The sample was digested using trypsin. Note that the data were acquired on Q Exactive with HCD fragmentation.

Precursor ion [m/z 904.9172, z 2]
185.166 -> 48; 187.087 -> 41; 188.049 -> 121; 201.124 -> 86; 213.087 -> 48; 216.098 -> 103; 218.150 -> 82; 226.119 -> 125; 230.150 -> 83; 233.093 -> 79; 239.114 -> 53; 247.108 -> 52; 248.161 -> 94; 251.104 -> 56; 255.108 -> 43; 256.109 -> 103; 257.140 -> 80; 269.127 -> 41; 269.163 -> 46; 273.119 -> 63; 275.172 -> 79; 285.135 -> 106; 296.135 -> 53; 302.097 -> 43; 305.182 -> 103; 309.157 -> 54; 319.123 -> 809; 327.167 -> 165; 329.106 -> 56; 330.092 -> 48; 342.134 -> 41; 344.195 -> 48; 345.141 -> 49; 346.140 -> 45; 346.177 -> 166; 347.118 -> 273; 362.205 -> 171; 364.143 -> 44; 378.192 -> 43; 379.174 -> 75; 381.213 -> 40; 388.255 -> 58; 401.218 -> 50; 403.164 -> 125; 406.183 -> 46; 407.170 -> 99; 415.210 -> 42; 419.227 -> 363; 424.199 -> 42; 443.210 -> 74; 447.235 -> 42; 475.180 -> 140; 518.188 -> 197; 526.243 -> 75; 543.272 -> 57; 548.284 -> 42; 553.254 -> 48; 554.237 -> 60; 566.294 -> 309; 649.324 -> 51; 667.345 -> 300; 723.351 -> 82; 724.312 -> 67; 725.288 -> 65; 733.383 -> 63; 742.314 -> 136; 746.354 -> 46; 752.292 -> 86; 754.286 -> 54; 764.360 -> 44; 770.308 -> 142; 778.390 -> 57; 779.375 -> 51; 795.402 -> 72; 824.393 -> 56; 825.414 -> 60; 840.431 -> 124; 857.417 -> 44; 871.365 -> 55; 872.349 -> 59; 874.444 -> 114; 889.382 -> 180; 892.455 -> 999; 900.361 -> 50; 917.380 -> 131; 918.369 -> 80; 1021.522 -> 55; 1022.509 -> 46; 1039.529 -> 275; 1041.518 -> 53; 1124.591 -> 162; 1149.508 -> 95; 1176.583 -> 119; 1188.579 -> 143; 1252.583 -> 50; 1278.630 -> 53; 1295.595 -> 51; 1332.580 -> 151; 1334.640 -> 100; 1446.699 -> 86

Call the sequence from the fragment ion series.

Neutral precursor mass: 1807.820 Da, from m/z 904.9172 at charge 2+.

Starting from water plus a proton (19.018), the y series reads from the C-terminus:
y2 248.161: +229.143 = possibly K + T (order not shown)
y3 305.182: +57.021 = G
y4 362.205: +57.023 = G
y5 419.227: +57.022 = G
y6 566.294: +147.067 = F
y7 667.345: +101.051 = T
y8 795.402: +128.057 = Q
y9 892.455: +97.053 = P
y10 1039.529: +147.074 = F
y11 1176.583: +137.054 = H
y13 1334.640: +158.057 = possibly A + S, or G + T (order not shown)
End of the y ladder to MH+: 474.19 = an unread stretch

Start at 1.007 (a proton) and follow the b series from the N-terminus:
b2 347.118: +346.111 = possibly C(+57.02) + W (order not shown)
b3 475.180: +128.062 = Q
b? 770.308: +295.128 = an unread stretch
b? 917.380: +147.072 = F

The steps fix [gap 346.111]Q[gap 158.057]HFPQTFGGG[gap 229.143], where a mass stands for residues that they leave open.

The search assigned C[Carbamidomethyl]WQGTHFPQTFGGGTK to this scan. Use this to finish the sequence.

Gap 346.111 -> C[Carbamidomethyl]W (346.110)
Gap 158.057 -> GT (158.069)
Gap 229.143 -> TK (229.143)
Peptide mass: 1807.810 Da (calculated).

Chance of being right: 99%
Explained peaks: y2 = 248.161; y3 = 305.182; y4 = 362.205; y5 = 419.227; y6 = 566.294; y7 = 667.345; y8 = 795.402; y9 = 892.455; y10 = 1039.529; y11 = 1176.583; y13 = 1334.640; b2 = 347.118; b3 = 475.180; b6 = 770.308; b7 = 917.380; b12++ = 724.312; y2-H2O = 230.150; y4-H2O = 344.195; y5-H2O = 401.218; y6-H2O = 548.284; y7-H2O = 649.324; y9-H2O = 874.444; y10-H2O = 1021.522; y10-NH3 = 1022.509; y14-NH3++ = 723.351; b2-H2O = 329.106; b6-H2O = 752.292; b7-NH3 = 900.361; a2 = 319.123; a6 = 742.314; a7 = 889.382; int GGT = 216.098; int PQ = 226.119; int TH = 239.114; int HF-CO = 257.140; int GGGT = 273.119; int HF = 285.135; int GTH = 296.135; int PQT-H2O = 309.157; int PQT = 327.167